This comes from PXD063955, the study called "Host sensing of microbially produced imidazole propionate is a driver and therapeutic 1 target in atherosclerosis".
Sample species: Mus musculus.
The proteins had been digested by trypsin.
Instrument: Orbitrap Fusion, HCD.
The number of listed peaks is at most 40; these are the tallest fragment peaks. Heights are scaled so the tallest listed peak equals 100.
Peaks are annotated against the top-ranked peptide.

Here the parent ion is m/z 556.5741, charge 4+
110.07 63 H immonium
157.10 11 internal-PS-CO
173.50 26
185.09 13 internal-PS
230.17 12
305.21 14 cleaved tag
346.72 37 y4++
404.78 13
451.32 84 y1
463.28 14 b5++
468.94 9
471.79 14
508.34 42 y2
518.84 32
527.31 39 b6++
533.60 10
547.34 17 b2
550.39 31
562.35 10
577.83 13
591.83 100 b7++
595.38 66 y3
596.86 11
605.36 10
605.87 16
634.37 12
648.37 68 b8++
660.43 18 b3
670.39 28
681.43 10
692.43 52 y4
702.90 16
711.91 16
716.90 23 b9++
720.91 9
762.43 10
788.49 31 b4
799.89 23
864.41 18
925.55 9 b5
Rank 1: [TMTpro]-ELLQHQELHVPSGK[TMTpro] (0.99)
Modified residues: a TMTpro tag on the N-terminus and a TMTpro tag on K14 | Formula: C87[13C]14H165N23[15N]4O28 | Error: +0.2 ppm | Intensity explained: 67% | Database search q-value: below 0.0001 | From protein: Zinc finger protein ZFPM2 (Zfpm2, Q8CCH7) | Position in protein: 377-390 | Order not shown by the fragments: E1-L2